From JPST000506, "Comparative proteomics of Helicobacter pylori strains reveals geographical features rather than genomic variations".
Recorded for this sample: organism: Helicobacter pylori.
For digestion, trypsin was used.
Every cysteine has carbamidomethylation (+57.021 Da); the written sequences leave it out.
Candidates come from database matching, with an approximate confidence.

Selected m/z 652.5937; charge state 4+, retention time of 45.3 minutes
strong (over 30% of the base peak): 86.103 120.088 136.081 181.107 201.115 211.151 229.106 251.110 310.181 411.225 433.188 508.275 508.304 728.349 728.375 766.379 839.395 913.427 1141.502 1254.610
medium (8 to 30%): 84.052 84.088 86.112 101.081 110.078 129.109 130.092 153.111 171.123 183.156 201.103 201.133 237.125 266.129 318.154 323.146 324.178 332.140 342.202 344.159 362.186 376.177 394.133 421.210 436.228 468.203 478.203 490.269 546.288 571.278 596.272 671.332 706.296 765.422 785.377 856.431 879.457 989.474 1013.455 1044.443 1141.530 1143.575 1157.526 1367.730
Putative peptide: IPMFGICLGHQLLSIAQGYPTYK
Probability correct: 0.90
Mods: only the fixed ones
Elemental formula: C121H187N29O31S2
Precursor mass error: +2.6 ppm
Cleavages seen: 7 of 22
Protein's organism: Helicobacter pylori
Residues whose order the peaks leave open: I1-Q11, L12-A16, Y22-K23
What each peak is:
310.181,y2
323.146,internal GHQ
324.178,b3-18
411.225,y3
433.188,internal PMFG
436.228,internal LGHQ
468.203,internal CLGH
490.269,y4-18
508.275,y4
671.332,y5
728.349,y6
839.395,y7-17
856.431,y7
1254.610,b11